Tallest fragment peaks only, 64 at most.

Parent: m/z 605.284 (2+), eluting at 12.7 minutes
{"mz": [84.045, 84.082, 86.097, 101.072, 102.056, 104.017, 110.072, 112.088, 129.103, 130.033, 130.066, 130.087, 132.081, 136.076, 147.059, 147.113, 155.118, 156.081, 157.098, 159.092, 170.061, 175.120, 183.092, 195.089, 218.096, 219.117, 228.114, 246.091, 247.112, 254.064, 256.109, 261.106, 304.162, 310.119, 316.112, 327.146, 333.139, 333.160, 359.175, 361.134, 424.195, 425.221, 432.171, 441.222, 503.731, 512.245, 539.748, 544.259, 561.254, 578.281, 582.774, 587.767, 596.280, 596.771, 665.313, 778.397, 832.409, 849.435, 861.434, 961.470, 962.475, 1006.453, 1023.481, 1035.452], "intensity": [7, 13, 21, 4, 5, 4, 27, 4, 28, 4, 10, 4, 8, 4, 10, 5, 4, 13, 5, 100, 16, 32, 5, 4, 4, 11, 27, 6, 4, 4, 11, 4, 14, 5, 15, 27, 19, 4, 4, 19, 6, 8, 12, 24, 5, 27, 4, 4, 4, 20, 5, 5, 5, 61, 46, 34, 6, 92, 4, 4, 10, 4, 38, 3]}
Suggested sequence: WC[+71.0371]ALSHHER
ID confidence: 0.90
Molecular formula: C52H76N18O14S
Matched intensity: 70%
Backbone bonds with an ion: 8 of 8
Species: Homo sapiens
Order not shown by the fragments: none
Ion assignments: 159.092 = imm(W), 849.435 = y7, 596.771 = p-NH3²⁺, 665.313 = y5, 1023.481 = y8, 778.397 = y6, 175.120 = y1, 110.072 = imm(H), 512.245 = y8²⁺, 441.222 = y3, 86.097 = imm(L/I), 578.281 = y4, 361.134 = b2, 333.139 = a2, 304.162 = y2, 432.171 = b3, 425.221 = y7²⁺, 84.045 = imm(E-H2O), 246.091 = int. C[+71.0371]A, 832.409 = y7-NH3, 424.195 = y3-NH3, 503.731 = y8-NH3²⁺, 102.056 = imm(E), 596.280 = p-H2O²⁺, 218.096 = int. C[+71.0371]A-CO, 561.254 = y4-NH3, 359.175 = int. C[+71.0371]AL, 333.160 = y5²⁺, 112.088 = imm(R-NH3), 1006.453 = y8-NH3, 1035.452 = b8

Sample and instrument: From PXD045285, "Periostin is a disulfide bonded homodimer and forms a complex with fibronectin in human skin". Source species: Homo sapiens. Conditions of this sample: material: pulmonary fibroblasts; fraction: gel band 7; extract: silver-stained gel band, in-gel tryptic digest. For digestion, trypsin was used. Fragmentation by HCD; spectra measured on Orbitrap Eclipse.